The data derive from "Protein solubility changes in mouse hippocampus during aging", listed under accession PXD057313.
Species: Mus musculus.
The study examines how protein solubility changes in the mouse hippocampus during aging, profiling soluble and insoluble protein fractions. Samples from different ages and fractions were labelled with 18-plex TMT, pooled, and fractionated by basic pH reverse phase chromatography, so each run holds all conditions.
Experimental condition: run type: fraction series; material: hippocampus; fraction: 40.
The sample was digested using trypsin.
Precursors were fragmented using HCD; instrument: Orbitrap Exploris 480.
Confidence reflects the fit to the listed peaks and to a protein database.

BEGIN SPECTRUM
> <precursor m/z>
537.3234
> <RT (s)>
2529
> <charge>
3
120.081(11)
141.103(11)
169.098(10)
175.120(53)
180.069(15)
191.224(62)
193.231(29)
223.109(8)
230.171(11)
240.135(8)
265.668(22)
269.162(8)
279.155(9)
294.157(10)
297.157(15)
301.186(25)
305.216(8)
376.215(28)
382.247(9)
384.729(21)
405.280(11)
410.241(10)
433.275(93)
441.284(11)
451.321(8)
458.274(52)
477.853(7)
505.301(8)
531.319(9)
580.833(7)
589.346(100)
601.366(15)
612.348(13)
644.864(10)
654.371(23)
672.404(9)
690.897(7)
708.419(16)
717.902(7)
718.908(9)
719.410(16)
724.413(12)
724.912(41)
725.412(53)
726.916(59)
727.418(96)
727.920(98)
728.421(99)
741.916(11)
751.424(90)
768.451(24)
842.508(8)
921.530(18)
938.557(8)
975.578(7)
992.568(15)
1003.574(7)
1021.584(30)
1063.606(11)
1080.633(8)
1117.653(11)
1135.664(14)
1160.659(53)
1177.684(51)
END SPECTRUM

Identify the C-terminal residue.
R, that is, arginine.

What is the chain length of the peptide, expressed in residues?
13 residues.

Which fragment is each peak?
y1 +R at 175.120 | y4 +PVS at 458.274 | y7 +PGR at 768.451 | y7++ at 384.729 | y9 +GL at 938.557 | y10++ +A at 505.301 | y11 +A at 1080.633 | y12 +P at 1177.684 | y12++ at 589.346 | b1 +[TMTpro]-Q at 433.275 | b3 +PA at 601.366 | b4 +A at 672.404 | b6 +GL at 842.508 | y6-NH3 at 654.371 | y7-NH3 at 751.424 | y7-NH3++ at 376.215 | y10-NH3 at 992.568 | y11-NH3 at 1063.606 | y12-NH3 at 1160.659 | y12-NH3++ at 580.833 | b9-NH3 at 1135.664 | a1 at 405.280 | prec-H2O+++ at 531.319 | int. PA-CO at 141.103 | int. PA at 169.098 | int. PAA at 240.135 | int. PAAG at 297.157 | int. PAAGL at 410.241 | intact tag at 305.216

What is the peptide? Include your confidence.
1) [TMTpro]-QPAAGLPGRPVSR, very high, 99%

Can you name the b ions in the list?
b1, b3, b4 and b6.

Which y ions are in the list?
y1, y4, y7, y9, y10, y11 and y12.

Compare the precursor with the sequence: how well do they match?
Since the calculated m/z is 537.3201, the error works out to +6.1 ppm.

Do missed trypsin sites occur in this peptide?
None.